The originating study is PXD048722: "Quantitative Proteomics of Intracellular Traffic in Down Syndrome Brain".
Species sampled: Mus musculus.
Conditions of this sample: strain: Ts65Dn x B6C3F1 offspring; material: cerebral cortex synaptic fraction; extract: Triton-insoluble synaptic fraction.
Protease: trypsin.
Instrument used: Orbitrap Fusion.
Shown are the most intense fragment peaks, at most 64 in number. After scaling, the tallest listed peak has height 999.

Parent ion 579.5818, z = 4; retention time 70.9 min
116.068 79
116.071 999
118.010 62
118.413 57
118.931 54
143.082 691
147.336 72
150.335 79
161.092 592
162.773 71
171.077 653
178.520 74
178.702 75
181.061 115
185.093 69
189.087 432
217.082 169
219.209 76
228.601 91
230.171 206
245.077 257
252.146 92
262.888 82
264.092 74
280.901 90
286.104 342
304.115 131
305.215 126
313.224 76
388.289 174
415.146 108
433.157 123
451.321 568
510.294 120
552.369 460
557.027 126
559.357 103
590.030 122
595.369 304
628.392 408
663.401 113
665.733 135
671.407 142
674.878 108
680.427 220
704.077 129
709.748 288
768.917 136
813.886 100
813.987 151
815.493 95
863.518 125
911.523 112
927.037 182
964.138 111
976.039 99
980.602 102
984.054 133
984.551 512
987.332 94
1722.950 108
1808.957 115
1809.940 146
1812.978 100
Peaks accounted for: 451.321 y1+ +K[TMTpro]; 552.369 y2+ +T; 680.427 y3+ +Q; 557.027 y9+++; 595.369 y10+++ +D; 628.392 y11+++ +V; 671.407 y12+++ +E; 709.748 y13+++ +D; 189.087 b2+ +ST; 304.115 b3+ +D; 433.157 b4+ +E; 768.917 b11++; 663.401 y3-NH3+; 863.518 y5-NH3+; 171.077 b2-H2O+; 286.104 b3-H2O+; 415.146 b4-H2O+; 161.092 a2+; 217.082 int TD; 245.077 int DE; 305.215 whole tag
Best match: STDEVDSK[TMTpro]RLTVQTK[TMTpro] (prob. 99%)
Molecular formula: C86[13C]14H173N23[15N]4O34
Theoretical neutral mass: 2314.2989 Da
Precursor error: -0.4 ppm
Explained intensity: 48%
Bonds covered: 9 of 14
Organism: Mus musculus
Residues whose order the peaks leave open: S1-T2, S7-T11